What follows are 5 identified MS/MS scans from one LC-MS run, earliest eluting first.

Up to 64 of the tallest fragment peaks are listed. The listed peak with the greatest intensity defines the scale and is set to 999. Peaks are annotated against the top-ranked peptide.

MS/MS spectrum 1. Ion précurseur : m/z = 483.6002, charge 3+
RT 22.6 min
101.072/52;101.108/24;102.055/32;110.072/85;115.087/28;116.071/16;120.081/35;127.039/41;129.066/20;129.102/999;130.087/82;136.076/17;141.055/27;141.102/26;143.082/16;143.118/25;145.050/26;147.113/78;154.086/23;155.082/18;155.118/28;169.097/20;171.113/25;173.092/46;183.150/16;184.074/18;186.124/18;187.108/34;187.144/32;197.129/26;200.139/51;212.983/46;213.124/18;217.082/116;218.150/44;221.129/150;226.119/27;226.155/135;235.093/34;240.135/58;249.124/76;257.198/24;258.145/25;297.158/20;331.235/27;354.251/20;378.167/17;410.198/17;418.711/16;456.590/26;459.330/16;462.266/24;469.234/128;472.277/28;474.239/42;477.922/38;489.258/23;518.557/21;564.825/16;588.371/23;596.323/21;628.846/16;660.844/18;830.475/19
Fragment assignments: 147.113 y1 +K, 218.150 y2 +A, 331.235 y3 +L, 459.330 y4 +K, 588.371 y5 +E, 830.475 y7 +NQ, 489.258 y8 2+ +M[Oxidation], 596.323 y10 2+ +TI, 660.844 y11 2+ +E, 258.145 b2 +KE, 472.277 b4 +TI, 129.102 y1-H2O, 130.087 y1-NH3, 200.139 y2-H2O, 628.846 y11-CH4SO 2+, 240.135 b2-H2O, 101.108 a1, 462.266 parent-CH4SO 3+, 477.922 parent-NH3 3+, 101.072 imm(Q), 102.055 imm(E)
Proposed sequence: KETIM[Oxidation]NQEKLAK
Estimated confidence: almost certain, 99%
Runners-up: none found

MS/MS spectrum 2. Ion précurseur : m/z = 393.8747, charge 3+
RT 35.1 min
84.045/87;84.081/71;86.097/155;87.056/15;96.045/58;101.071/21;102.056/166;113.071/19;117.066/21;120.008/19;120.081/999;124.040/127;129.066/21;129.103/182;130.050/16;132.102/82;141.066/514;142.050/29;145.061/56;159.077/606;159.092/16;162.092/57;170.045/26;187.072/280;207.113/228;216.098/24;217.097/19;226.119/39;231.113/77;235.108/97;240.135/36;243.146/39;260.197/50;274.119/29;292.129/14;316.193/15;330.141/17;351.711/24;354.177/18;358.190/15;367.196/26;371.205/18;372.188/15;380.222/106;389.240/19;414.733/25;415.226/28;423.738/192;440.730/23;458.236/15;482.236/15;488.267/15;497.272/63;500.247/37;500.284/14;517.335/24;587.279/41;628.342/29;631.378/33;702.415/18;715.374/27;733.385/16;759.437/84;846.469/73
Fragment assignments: 132.102 y1 +L, 260.197 y2 +K, 389.240 y3 +E, 517.335 y4 +K, 631.378 y5 +N, 316.193 y5 2+, 702.415 y6 +A, 351.711 y6 2+, 759.437 y7 +G, 380.222 y7 2+, 846.469 y8 +S, 423.738 y8 2+, 497.272 y9 2+ +F, 187.072 b2 +GE, 414.733 y8-H2O 2+, 415.226 y8-NH3 2+, 488.267 y9-H2O 2+, 159.077 a2, 101.071 int. GA-CO, 117.066 int. SG-CO, 129.066 int. GA, 145.061 int. SG, 207.113 int. FS-CO, 216.098 int. SGA, 217.097 int. FS-H2O, 235.108 int. FS, 243.146 int. NK, 274.119 int. FSG-H2O, 292.129 int. FSG, 330.141 int. SGAN, 354.177 int. NKE-H2O, 371.205 int. GANK, 372.188 int. NKE, 500.284 int. NKEK, 84.045 imm(E-H2O), 84.081 imm(K-NH3), 86.097 imm(L/I), 87.056 imm(N), 102.056 imm(E), 120.081 imm(F)
Proposed sequence: GEFSGANKEKL
Estimated confidence: almost certain, 99%
Runners-up: none found

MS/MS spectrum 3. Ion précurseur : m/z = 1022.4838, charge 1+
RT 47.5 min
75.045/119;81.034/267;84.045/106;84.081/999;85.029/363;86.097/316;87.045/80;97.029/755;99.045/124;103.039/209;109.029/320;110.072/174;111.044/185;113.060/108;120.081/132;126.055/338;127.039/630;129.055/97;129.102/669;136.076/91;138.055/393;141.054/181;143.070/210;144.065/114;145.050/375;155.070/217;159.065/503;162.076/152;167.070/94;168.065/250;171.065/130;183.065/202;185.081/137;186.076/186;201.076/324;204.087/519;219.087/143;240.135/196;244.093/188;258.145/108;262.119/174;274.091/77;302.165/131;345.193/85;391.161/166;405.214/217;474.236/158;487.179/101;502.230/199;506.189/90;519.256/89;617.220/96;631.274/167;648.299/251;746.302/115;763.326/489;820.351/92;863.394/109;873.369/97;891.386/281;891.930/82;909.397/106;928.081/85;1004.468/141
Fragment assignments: 258.145 b2 +KE, 405.214 b3 +F, 519.256 b4 +N, 648.299 b5 +E, 763.326 b6 +D, 820.351 b7 +G, 891.386 b8 +A, 502.230 b4-NH3, 631.274 b5-NH3, 746.302 b6-NH3, 873.369 b8-H2O, 863.394 a8, 1004.468 parent-H2O, 84.045 imm(E-H2O), 84.081 imm(K-NH3), 86.097 imm(L/I), 120.081 imm(F)
Proposed sequence: KEFNEDGAL
Estimated confidence: almost certain, 99%
Runners-up: none found

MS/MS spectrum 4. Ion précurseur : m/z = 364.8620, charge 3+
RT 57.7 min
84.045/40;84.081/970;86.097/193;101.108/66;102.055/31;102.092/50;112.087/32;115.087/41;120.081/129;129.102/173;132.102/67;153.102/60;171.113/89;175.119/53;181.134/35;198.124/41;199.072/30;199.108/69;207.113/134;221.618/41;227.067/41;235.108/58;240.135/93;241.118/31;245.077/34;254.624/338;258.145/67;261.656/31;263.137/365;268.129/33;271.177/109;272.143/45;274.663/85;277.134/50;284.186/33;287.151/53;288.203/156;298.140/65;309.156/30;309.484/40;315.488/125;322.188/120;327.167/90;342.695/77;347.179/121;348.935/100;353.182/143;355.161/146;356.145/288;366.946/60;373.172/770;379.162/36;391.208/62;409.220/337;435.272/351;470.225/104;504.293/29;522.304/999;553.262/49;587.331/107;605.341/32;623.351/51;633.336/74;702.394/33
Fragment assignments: 132.102 y1 +L, 288.203 y2 +R, 435.272 y3 +F, 522.304 y4 +S, 261.656 y4 2+, 623.351 y5 +T, 258.145 b2 +KE, 373.172 b3 +D, 470.225 b4 +P, 271.177 y2-NH3, 504.293 y4-H2O, 605.341 y5-H2O, 702.394 y6-H2O, 240.135 b2-H2O, 241.118 b2-NH3, 355.161 b3-H2O, 356.145 b3-NH3, 553.262 b5-H2O, 277.134 b5-H2O 2+, 101.108 a1, 171.113 int. PT-CO, 199.108 int. PT, 207.113 int. SF-CO, 227.067 int. ED-H2O, 235.108 int. SF, 245.077 int. ED, 391.208 int. SFR, 84.045 imm(E-H2O), 84.081 imm(K-NH3), 86.097 imm(L/I), 102.055 imm(E), 112.087 imm(R-NH3), 120.081 imm(F)
Proposed sequence: KEDPTSFRL
Estimated confidence: almost certain, 99%
Runners-up: none found

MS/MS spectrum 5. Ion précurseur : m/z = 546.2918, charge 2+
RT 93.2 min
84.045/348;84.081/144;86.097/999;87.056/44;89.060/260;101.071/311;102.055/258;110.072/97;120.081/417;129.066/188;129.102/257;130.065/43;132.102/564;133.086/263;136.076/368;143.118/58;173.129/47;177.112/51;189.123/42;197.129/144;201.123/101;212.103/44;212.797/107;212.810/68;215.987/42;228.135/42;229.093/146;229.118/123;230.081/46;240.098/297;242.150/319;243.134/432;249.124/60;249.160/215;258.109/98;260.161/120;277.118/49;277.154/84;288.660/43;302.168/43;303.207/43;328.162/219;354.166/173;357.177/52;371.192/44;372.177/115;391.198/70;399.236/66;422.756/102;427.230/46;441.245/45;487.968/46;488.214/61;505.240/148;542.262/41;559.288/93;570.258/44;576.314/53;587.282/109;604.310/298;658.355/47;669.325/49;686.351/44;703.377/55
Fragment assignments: 132.102 y1 +L, 260.161 y2 +Q, 277.154 b2 +YL, 391.198 b3 +N, 505.240 b4 +N, 604.310 b5 +V, 703.377 b6 +V, 242.150 y2-H2O, 243.134 y2-NH3, 371.192 y3-H2O, 372.177 y3-NH3, 488.214 b4-NH3, 587.282 b5-NH3, 686.351 b6-NH3, 249.160 a2, 576.314 a5, 328.162 int. NNV, 357.177 int. VEQ, 427.230 int. NNVV, 441.245 int. LNNV, 84.045 imm(E-H2O), 86.097 imm(L/I), 87.056 imm(N), 101.071 imm(Q), 102.055 imm(E), 136.076 imm(Y)
Proposed sequence: YLNNVVEQL
Estimated confidence: almost certain, 98%
Runners-up: none found

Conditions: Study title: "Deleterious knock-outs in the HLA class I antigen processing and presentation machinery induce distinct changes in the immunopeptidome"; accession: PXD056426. Source organism: Homo sapiens. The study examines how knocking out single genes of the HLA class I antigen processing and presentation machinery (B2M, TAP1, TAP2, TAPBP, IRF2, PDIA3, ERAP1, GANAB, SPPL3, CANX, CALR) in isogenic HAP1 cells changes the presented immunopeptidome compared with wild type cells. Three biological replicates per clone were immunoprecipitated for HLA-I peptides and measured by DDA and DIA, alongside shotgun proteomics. These are peptides measured without any protease digest. Fragmentation was carried out by HCD, with Q Exactive HF as the instrument.